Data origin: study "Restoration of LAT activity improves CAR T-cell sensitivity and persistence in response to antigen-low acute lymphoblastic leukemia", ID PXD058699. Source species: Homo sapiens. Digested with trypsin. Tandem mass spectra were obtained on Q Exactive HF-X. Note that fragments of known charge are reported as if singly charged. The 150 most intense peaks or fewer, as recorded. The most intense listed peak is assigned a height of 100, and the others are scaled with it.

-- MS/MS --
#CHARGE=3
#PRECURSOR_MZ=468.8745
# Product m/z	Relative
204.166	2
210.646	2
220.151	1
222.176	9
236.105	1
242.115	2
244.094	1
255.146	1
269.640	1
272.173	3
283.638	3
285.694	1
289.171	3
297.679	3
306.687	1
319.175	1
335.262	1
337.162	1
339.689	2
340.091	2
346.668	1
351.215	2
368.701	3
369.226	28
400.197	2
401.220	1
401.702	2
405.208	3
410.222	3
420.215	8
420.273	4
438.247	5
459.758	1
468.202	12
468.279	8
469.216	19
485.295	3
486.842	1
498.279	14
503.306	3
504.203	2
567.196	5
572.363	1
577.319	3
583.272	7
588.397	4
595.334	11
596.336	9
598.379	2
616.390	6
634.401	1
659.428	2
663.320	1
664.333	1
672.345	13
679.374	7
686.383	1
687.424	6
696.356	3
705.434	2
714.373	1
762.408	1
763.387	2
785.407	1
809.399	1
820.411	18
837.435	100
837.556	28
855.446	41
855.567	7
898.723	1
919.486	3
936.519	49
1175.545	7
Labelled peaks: no ion series assigned
Candidate: unknown
Precursor neutral mass: 1403.602 Da